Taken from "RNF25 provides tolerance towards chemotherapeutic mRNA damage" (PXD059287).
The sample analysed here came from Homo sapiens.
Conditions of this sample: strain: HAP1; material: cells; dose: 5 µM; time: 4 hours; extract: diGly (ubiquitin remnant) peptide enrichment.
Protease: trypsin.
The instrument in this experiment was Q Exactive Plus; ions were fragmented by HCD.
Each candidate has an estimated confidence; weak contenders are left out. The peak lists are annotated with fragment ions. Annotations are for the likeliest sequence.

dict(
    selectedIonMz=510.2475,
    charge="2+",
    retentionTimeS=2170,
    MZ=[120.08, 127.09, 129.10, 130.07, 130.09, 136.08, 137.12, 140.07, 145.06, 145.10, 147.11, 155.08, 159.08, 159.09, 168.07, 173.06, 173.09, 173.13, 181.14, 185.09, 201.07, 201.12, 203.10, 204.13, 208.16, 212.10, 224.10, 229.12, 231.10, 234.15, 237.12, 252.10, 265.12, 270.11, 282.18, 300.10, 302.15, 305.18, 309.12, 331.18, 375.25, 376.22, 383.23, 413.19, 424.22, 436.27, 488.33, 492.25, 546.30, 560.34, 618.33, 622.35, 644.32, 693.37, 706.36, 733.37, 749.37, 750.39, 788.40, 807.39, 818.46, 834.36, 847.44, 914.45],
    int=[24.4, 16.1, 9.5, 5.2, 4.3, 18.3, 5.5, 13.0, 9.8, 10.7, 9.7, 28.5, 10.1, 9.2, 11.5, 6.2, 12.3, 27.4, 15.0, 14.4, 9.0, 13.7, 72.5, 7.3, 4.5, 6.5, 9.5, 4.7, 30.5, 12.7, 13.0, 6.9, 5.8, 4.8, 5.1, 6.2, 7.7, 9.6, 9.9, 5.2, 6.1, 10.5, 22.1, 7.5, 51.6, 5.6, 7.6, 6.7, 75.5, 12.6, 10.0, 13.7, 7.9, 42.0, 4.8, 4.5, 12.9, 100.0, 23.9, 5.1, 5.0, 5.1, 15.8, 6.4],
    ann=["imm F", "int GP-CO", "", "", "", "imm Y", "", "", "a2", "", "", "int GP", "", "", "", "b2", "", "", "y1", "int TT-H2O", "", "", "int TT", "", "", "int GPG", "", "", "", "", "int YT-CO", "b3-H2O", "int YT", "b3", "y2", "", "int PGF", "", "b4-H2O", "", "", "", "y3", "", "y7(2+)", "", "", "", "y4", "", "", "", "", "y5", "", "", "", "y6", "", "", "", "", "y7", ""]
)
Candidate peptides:
1. DGPGFYTTR(+6) (0.99)
Chemical formula: C39[13C]6H64N12O15
Calculated monoisotopic mass: 1018.4815 Da
Error: -1.1 ppm
Share of listed intensity explained: 59%
Backbone bonds with an ion: 7 of 8
Protein match: Trifunctional enzyme subunit alpha, mitochondrial (HADHA, P40939)
Neutral mass: 1018.480 Da
Residues the ladder does not order: D1-G2